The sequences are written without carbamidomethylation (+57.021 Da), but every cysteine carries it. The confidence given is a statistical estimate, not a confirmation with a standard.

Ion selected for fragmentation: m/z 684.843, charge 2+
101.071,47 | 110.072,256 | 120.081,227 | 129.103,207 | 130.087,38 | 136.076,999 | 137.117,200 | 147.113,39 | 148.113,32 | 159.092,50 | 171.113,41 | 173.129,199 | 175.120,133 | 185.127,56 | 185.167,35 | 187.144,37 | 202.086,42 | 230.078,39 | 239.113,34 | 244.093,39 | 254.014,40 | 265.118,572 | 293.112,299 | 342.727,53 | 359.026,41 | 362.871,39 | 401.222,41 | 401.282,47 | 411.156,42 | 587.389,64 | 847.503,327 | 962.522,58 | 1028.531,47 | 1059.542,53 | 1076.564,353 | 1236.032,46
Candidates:
#1 YENDYPSVILR (prob. 99%)
Mods: none
Monoisotopic mass: 1367.6721 Da
Bond coverage: 7 of 10
Taxon: Homo sapiens
Measured neutral mass: 1367.671 Da
Order not fixed by the main ion series: Y1-E2, S7-V8
Peaks accounted for:
101.071,47 [unassigned] | 110.072,256 [unassigned] | 120.081,227 [unassigned] | 129.103,207 [unassigned] | 130.087,38 [unassigned] | 136.076,999 [immonium Y] | 137.117,200 [unassigned] | 147.113,39 [unassigned] | 148.113,32 [unassigned] | 159.092,50 [unassigned] | 171.113,41 [unassigned] | 173.129,199 [unassigned] | 175.120,133 [y1] | 185.127,56 [unassigned] | 185.167,35 [unassigned] | 187.144,37 [unassigned] | 202.086,42 [unassigned] | 230.078,39 [internal-ND] | 239.113,34 [unassigned] | 244.093,39 [internal-EN] | 254.014,40 [unassigned] | 265.118,572 [a2] | 293.112,299 [b2] | 342.727,53 [y6++] | 359.026,41 [unassigned] | 362.871,39 [unassigned] | 401.222,41 [unassigned] | 401.282,47 [y3] | 411.156,42 [unassigned] | 587.389,64 [y5] | 847.503,327 [y7] | 962.522,58 [y8] | 1028.531,47 [unassigned] | 1059.542,53 [y9-NH3] | 1076.564,353 [y9] | 1236.032,46 [unassigned]

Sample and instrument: Sample organism: Homo sapiens. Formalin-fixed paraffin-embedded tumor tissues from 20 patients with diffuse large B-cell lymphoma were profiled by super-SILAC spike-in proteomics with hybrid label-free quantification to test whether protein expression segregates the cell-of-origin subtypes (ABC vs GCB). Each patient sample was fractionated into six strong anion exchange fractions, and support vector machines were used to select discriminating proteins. Protein cleavage by trypsin. Ion dissociation was performed by HCD.